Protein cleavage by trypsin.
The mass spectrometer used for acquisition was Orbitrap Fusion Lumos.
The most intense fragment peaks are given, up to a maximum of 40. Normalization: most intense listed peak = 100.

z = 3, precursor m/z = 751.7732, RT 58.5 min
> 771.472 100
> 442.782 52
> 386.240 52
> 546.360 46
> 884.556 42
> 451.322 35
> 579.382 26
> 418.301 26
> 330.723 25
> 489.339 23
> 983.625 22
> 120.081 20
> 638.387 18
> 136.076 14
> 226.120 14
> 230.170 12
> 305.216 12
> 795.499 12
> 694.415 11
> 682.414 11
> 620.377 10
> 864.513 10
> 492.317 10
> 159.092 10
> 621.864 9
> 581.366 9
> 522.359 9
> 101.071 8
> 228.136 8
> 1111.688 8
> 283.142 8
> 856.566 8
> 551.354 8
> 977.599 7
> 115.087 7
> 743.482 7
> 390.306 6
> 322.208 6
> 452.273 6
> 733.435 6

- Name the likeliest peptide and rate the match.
  * (tmtpro)-LAGPQLVQMFIGDGAK(tmtpro): 99%

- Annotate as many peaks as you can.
  101.071 is imm Q, 120.081 is imm F, 226.120 is internal PQ, 228.136 is internal VQ, 283.142 is internal GPQ, 305.216 is cleaved tag, 390.306 is a1, 418.301 is b1, 451.322 is y1, 489.339 is b2, 522.359 is y2, 546.360 is b3, 579.382 is y3, 694.415 is y4, 743.482 is a5, 771.472 is b5, 856.566 is a6, 864.513 is y6, 884.556 is b6, 983.625 is b7, 1111.688 is b8

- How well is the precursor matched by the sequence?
  The expected m/z is 751.7689, making the error +5.7 ppm.

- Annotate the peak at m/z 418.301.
  m/z 418.301 = b1; the first residue (L), charge 1+.

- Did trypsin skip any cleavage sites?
  The peptide contains none.